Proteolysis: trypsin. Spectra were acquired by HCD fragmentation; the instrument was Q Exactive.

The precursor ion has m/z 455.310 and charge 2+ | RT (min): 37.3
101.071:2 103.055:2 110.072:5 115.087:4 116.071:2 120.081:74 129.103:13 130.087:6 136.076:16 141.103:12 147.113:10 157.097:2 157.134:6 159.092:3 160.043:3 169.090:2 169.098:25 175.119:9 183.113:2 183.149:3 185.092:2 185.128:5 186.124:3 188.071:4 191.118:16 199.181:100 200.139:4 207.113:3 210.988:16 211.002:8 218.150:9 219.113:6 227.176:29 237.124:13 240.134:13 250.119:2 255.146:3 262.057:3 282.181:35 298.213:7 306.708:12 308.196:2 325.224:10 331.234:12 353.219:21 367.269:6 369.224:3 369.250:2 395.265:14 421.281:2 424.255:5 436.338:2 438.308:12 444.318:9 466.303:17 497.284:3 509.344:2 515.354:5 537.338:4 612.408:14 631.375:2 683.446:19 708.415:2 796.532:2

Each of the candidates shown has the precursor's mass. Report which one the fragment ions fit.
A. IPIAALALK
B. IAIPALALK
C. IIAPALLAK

C fits best.

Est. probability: 0.99
Peak labels: 147.113 is y1, 218.150 is y2, 331.234 is y3, 444.318 is y4, 515.354 is y5, 612.408 is y6, 306.708 is y6(2+), 683.446 is y7, 796.532 is y8, 227.176 is b2, 298.213 is b3, 395.265 is b4, 466.303 is b5, 129.103 is y1-H2O, 130.087 is y1-NH3, 200.139 is y2-H2O, 199.181 is a2, 367.269 is a4, 438.308 is a5, 141.103 is int(AP-CO), 157.134 is int(IA-CO), 169.098 is int(AP), 185.128 is int(IA), 240.134 is int(APA), 282.181 is int(IAP), 353.219 is int(IAPA), 369.250 is int(ALLA)